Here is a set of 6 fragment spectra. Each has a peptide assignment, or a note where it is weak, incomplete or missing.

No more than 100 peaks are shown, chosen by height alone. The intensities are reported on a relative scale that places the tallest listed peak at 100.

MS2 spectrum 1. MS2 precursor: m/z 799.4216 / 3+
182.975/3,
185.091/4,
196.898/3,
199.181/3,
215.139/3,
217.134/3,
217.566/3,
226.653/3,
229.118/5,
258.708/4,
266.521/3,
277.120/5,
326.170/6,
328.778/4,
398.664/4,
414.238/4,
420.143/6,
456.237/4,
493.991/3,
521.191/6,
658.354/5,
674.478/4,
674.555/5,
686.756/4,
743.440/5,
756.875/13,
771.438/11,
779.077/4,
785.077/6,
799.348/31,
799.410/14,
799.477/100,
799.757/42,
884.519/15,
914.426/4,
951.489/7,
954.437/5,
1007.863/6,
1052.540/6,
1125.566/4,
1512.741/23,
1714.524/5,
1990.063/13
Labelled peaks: 951.489: y8, 1052.540: y9 +T, 1512.741: y13, 756.875: y13²⁺, 658.354: b6, 771.438: b7 +I, 884.519: b8 +L, 1125.566: b20²⁺, 743.440: a7
Best candidate: RLDSVSILPSFETPILAQMEK with a sodium ion in place of a proton (+21.982 Da) (unlocalised) [40%]
Measured neutral mass: 2395.243 Da

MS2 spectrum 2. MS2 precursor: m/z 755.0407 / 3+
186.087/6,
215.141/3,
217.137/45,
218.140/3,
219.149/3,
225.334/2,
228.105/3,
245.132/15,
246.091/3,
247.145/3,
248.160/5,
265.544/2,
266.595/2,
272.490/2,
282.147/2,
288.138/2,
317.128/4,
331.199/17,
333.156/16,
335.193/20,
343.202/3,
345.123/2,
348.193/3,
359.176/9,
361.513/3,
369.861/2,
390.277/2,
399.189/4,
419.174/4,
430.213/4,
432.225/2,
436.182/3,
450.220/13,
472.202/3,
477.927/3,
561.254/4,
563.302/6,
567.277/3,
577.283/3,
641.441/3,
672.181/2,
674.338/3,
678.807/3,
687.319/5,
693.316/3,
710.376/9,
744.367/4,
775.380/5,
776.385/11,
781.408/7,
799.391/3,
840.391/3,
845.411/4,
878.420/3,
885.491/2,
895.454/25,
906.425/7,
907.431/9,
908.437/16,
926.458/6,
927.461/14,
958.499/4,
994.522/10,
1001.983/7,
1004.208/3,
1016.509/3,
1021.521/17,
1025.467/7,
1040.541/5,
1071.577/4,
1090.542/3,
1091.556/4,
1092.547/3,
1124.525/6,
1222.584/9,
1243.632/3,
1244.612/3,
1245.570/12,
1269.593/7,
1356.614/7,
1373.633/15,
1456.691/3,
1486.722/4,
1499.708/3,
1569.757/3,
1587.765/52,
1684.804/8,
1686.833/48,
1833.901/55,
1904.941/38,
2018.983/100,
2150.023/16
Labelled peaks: 248.160: y2 +TK, 335.193: y3 +S, 450.220: y4 +D, 563.302: y5 +I, 710.376: y6 +F, 781.408: y7 +A, 895.454: y8 +N, 994.522: y9 +V, 1245.570: y11 +ND[Cation:Na], 1373.633: y12 +Q, 687.319: y12²⁺, 1486.722: y13 +I, 1587.765: y14 +T, 1686.833: y15 +V, 1833.901: y16 +F, 1904.941: y17 +A, 2018.983: y18 +N, 2150.023: y19 +M, 245.132: b2 +LM, 359.176: b3 +N, 430.213: b4 +A, 577.283: b5 +F, 1269.593: b11, 878.420: y8-NH3, 1356.614: y12-NH3, 678.807: y12-NH3²⁺, 1569.757: y14-H2O, 217.137: a2, 186.087: internal-NA, 215.141: internal-TI, 219.149: internal-FV-CO, 246.091: internal-MN, 247.145: internal-FV, 317.128: internal-MNA, 333.156: internal-NAF, 348.193: internal-FVT, 432.225: internal-NAFV, 218.140: a2 13C
Best candidate: LMNAFVTIQNDVNAFIDSTK with a sodium ion in place of a proton (+21.982 Da); the site is not settled [90%]
Measured neutral mass: 2262.100 Da

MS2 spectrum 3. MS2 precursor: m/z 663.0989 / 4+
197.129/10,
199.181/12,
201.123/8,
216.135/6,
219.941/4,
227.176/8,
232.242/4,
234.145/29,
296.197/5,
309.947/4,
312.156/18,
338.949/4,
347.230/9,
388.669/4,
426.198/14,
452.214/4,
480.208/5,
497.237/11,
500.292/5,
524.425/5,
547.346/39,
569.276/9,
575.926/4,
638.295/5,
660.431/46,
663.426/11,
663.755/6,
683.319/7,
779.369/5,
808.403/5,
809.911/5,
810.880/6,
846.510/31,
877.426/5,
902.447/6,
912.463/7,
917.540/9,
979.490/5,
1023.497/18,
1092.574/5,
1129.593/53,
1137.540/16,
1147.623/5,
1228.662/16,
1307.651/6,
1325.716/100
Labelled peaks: 234.145: y2 +SK, 347.230: y3 +I, 547.346: y5 +SL, 660.431: y6 +I, 846.510: y7 +W, 917.540: y8 +A, 227.176: b2 +LL, 808.403: b7, 1023.497: b9 +SQ, 1137.540: b10 +N, 1307.651: b12 +VA, 216.135: y2-H2O, 1129.593: y10-NH3, 1228.662: y11-NH3, 1325.716: y12-NH3, 877.426: b8-H2O, 199.181: a2, 197.129: internal-PV, 201.123: internal-SL, 312.156: internal-PVD, 426.198: internal-PVDN, 497.237: internal-PVDNA, 683.319: internal-PVDNAW
Best candidate: LLESLLDSQNVAPVDNAWISLISK with an aluminium ion in place of three protons (+23.958 Da) (unlocalised) [40%]
Measured neutral mass: 2648.366 Da

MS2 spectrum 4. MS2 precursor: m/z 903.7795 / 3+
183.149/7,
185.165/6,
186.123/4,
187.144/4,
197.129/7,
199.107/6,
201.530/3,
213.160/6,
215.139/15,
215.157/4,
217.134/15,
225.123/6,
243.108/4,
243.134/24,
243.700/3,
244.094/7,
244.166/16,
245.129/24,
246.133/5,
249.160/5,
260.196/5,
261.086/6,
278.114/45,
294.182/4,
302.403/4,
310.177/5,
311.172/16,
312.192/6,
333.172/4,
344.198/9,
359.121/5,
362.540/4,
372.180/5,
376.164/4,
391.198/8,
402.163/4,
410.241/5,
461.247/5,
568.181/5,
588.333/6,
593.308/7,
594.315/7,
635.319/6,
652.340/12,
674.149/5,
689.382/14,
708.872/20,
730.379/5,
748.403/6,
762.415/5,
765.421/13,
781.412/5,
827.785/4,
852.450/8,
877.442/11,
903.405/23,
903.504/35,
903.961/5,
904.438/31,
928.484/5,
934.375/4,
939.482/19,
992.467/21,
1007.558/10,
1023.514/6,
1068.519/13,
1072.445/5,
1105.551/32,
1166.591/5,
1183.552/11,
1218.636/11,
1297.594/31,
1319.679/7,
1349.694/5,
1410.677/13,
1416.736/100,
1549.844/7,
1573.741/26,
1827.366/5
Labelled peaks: 260.196: y2 +LK, 588.333: y5 +NDV, 689.382: y6 +T, 852.450: y7 +Y, 939.482: y8 +S, 1068.519: y9 +E, 1183.552: y10 +D, 1297.594: y11 +N, 1410.677: y12 +I, 1573.741: y13 +Y, 243.134: b2 +[Formyl]-TI, 372.180: b3 +E, 781.412: b7, 1023.514: b9 +NQ, 225.123: b2-H2O, 877.442: b8-H2O, 215.139: a2, 311.172: internal-PVN, 359.121: internal-NDE, 391.198: internal-YIN, 410.241: internal-PVNV, 652.340: internal-PVNVNQ
Best candidate: [Formyl]-TIEPVNVNQIYINDESYTNDVLK [85%]
Formula: C119H185N29O43; Precursor mass error: -0.5 ppm; Measured neutral mass: 2708.317 Da; Residues the ladder does not order: T1-I2, P4-V7, N8-Q9, N19-V21, L22-K23

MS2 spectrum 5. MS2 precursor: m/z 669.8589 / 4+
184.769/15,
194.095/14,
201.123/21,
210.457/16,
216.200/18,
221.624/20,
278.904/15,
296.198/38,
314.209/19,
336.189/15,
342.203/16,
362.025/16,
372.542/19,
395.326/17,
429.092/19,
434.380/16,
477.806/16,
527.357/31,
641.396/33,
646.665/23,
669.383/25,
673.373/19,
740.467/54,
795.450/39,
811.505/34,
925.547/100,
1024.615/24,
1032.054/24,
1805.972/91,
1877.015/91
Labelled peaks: 527.357: y5, 641.396: y6 +N, 740.467: y7 +V, 811.505: y8 +A, 925.547: y9 +N, 1024.615: y10 +V, 1805.972: y17, 1877.015: y18 +A, 1032.054: y20²⁺ +SV, 314.209: y3-NH3, 201.123: internal-IS
Best candidate: DKEIQSVASETLISIVNAVNPVAIK and a calcium ion in place of two protons (+37.947 Da), position not fixed by the fragments [40%]
Measured neutral mass: 2675.406 Da

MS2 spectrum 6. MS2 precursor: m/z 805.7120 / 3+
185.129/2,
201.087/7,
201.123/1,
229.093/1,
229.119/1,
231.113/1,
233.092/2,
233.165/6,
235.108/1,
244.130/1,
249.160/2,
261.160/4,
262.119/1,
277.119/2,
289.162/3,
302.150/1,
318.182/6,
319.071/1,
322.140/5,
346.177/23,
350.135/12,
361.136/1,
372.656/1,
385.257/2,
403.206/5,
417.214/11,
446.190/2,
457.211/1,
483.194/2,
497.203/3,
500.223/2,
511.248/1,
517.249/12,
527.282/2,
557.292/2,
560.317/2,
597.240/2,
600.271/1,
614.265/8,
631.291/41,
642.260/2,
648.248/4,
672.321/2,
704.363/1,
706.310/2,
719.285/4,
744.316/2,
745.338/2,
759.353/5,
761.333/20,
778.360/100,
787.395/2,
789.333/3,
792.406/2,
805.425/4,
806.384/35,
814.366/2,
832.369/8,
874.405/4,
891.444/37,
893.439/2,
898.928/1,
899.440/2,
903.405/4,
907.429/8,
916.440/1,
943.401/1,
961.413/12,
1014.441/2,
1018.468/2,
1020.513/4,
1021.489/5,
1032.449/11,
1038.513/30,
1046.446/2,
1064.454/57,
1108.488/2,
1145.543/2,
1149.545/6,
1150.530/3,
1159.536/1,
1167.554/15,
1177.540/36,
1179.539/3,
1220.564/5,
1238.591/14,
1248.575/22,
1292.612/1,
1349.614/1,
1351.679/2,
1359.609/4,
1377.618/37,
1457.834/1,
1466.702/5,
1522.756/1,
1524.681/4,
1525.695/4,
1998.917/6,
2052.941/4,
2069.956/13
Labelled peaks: 289.162: y2 +NR, 403.206: y3 +N, 517.249: y4 +N, 631.291: y5 +N, 778.360: y6 +F, 891.444: y7 +L, 1038.513: y8 +F, 1167.554: y9 +E, 1238.591: y10 +A, 1351.679: y11 +I, 1466.702: y12 +D, 898.928: y15²⁺ +SDK, 1998.917: y17 +SD, 2069.956: y18 +A, 233.092: b2 +[Formyl]-GF, 346.177: b3 +I, 417.214: b4 +A, 706.310: b7 +SDS, 1064.454: b10 +DKD, 1177.540: b11 +I, 1248.575: b12 +A, 1377.618: b13 +E, 1524.681: b14 +F, 500.223: y4-NH3, 614.265: y5-NH3, 761.333: y6-NH3, 1021.489: y8-NH3, 511.248: y8-NH3²⁺, 1149.545: y9-H2O, 1150.530: y9-NH3, 2052.941: y18-NH3, 1046.446: b10-H2O, 1159.536: b11-H2O, 1359.609: b13-H2O, 318.182: a3, 1349.614: a13, 185.129: internal-IA, 201.087: internal-AE, 201.123: internal-DI-CO, 229.093: internal-NN, 229.119: internal-DI, 233.165: internal-FI-CO, 244.130: internal-DK, 261.160: internal-FI, 262.119: internal-FN, 277.119: internal-EF, 361.136: internal-ASDS, 446.190: internal-DSDK, 1525.695: b14 13C
Best candidate: [Formyl]-GFIASDSDKDIAEFLFNNNNR [85%]
Formula: C105H155N29O37; Precursor mass error: +0.1 ppm; Measured neutral mass: 2414.114 Da; Residues the ladder does not order: G1-F2, S5-D6, D8-K9, N20-R21

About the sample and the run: Source organism: Saccharomyces cerevisiae. Strep-Tactin affinity pull-down eluates reduced (TCEP), alkylated (IAA), S-trap tryptic digestion, OASIS desalting; nano-LC C18 (50 cm) 90 min gradient, data-dependent HCD on Orbitrap Fusion Lumos. Enzyme used for proteolysis: trypsin. Instrument used: Orbitrap Fusion Lumos. These are deconvoluted peaks, so an ion of higher charge, the precursor included, can appear at its 1+ m/z.